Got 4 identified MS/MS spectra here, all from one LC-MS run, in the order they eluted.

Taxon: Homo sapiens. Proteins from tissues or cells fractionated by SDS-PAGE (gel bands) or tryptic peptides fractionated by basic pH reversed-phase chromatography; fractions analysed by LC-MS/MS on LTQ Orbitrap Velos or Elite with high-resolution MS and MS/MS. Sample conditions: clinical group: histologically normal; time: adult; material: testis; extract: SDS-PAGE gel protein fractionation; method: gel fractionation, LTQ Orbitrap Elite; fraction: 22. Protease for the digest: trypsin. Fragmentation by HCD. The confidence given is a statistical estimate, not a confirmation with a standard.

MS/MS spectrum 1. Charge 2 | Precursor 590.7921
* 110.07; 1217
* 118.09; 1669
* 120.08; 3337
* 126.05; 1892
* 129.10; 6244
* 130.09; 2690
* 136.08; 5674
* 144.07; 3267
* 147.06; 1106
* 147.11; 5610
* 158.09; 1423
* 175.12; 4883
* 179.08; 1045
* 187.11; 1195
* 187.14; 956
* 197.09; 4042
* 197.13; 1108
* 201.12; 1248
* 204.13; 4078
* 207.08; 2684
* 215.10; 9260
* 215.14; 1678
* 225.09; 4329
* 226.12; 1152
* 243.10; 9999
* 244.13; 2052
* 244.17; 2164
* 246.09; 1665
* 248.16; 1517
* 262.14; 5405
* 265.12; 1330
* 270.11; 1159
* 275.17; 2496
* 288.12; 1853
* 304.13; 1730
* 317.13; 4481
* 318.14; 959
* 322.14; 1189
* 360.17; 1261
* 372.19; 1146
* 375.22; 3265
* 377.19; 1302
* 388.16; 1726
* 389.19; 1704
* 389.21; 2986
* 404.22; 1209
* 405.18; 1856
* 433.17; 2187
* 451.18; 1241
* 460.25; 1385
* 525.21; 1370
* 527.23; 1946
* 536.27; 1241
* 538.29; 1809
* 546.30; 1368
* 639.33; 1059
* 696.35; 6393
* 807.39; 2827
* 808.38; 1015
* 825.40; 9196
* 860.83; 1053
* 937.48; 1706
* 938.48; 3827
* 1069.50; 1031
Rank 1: (ac)-EAIEGTYIDK 0.99
Peak annotations:
ion	m/z
y1-H2O	129.10
y1-NH3	130.09
Imm-Y	136.08
a1	144.07
y1	147.11
a2	215.10
b2-H2O	225.09
b2	243.10
y2-H2O	244.13
y2	262.14
int. TY	265.12
int. EGT-H2O	270.11
int. EGT	288.12
int. GTY-H2O	304.13
int. GTY	322.14
y3	375.22
int. EGTY	451.18
y4	538.29
y5	639.33
y6	696.35
y7-H2O	807.39
y7	825.40
y8	938.48

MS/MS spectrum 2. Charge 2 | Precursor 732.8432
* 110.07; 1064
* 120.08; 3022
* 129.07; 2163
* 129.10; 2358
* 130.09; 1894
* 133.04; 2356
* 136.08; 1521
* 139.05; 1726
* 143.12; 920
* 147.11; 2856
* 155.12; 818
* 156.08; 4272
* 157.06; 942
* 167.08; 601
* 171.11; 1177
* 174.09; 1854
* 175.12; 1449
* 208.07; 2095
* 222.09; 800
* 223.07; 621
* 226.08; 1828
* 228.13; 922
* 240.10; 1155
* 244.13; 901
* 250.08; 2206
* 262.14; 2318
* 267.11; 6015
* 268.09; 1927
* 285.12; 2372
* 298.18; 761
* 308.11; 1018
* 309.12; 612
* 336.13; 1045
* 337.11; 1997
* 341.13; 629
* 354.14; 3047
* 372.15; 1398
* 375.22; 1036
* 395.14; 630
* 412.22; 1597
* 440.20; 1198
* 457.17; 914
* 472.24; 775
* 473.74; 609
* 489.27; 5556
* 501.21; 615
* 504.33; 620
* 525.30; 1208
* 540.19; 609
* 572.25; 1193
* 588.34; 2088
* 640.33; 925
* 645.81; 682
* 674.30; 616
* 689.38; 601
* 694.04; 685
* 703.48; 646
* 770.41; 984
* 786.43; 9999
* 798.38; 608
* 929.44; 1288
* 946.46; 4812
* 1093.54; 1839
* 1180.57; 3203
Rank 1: (ac)-NQSFC(cam)PTVNLDK 0.99
Peak annotations:
ion	m/z
Imm-F	120.08
a1	129.07
y1-H2O	129.10
y1-NH3	130.09
Imm-C(cam)	133.04
y1	147.11
b1	157.06
int. NL	228.13
y2-H2O	244.13
y2	262.14
b2-H2O	267.11
b2-NH3	268.09
b2	285.12
int. PTV	298.18
int. FC(cam)	308.11
b3-H2O	354.14
b3	372.15
y3	375.22
int. SFC(cam)	395.14
int. PTVN	412.22
y4-NH3	472.24
y8++	473.74
y4	489.27
b4-H2O	501.21
int. PTVNL	525.30
y5	588.34
int. PTVNLD	640.33
y11-H2O++	645.81
y6	689.38
y7	786.43
y8-NH3	929.44
y8	946.46
y9	1093.54
y10	1180.57

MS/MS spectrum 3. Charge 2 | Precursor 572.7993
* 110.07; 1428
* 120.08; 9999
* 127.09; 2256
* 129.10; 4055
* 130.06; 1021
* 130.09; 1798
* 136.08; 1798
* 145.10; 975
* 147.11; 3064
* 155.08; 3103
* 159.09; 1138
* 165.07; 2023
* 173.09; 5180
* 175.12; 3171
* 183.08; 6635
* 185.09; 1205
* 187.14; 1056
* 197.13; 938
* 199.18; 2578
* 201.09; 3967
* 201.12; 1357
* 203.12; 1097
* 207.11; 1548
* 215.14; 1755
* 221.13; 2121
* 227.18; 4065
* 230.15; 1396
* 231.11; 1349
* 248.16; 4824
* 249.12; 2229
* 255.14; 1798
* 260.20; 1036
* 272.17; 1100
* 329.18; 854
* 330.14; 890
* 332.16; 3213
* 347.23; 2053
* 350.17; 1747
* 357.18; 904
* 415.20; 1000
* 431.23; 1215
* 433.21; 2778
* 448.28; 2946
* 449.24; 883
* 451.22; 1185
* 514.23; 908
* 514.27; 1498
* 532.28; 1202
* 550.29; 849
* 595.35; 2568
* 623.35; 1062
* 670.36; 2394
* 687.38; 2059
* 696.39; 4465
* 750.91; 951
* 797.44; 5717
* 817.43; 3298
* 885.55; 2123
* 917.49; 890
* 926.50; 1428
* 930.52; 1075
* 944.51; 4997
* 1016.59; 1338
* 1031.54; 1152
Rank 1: (ac)-ASFTTFTVTK 0.99
Peak annotations:
ion	m/z
Imm-F	120.08
y1-H2O	129.10
y1-NH3	130.09
y1	147.11
a2	173.09
b2-H2O	183.08
b2	201.09
int. TV	201.12
int. FT-CO	221.13
y2-H2O	230.15
int. FT-H2O	231.11
y2	248.16
int. FT	249.12
b3-H2O	330.14
int. FTT-H2O	332.16
y3	347.23
int. FTT	350.17
y4	448.28
int. TFTV	449.24
int. TTFT	451.22
y5	595.35
y6	696.39
y7	797.44
y8-H2O	926.50
y8	944.51
y9	1031.54

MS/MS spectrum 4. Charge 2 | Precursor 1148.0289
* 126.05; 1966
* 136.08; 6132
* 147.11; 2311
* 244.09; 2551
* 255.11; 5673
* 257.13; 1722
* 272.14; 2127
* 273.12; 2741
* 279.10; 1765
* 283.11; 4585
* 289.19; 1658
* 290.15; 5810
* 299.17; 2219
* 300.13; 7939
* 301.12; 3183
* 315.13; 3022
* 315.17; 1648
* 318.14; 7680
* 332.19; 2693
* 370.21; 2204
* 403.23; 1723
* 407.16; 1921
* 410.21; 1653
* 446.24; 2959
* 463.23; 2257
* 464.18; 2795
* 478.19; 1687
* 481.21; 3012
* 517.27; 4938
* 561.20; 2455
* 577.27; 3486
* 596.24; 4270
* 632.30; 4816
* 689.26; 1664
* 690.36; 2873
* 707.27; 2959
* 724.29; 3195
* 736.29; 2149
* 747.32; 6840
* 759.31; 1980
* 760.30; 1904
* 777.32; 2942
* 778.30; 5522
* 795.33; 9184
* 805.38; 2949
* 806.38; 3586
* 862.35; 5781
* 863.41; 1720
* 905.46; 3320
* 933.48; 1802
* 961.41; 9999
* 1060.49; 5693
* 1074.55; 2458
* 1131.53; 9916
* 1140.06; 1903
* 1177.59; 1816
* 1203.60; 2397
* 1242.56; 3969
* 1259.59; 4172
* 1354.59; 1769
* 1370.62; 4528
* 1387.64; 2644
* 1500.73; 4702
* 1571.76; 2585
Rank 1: (ac)-QFYDQALQQAVVDDDANNAK 0.99
Peak annotations:
ion	m/z
Imm-Y	136.08
y1	147.11
int. DQ	244.09
int. QQ	257.13
int. YD	279.10
a2	290.15
int. QAV	299.17
b2-H2O	300.13
b2-NH3	301.12
int. DQA	315.13
y3-NH3	315.17
b2	318.14
y3	332.19
int. LQQ	370.21
int. YDQ	407.16
y4	446.24
b3-NH3	464.18
int. YDQA	478.19
b3	481.21
y5	517.27
b4	596.24
y6	632.30
b5-NH3	707.27
b5	724.29
y7	747.32
b6-H2O	777.32
b6-NH3	778.30
b6	795.33
y8	862.35
y9	961.41
y10	1060.49
y11	1131.53
y12-NH3	1242.56
y12	1259.59
y13-NH3	1370.62
y13	1387.64
y14	1500.73
y15	1571.76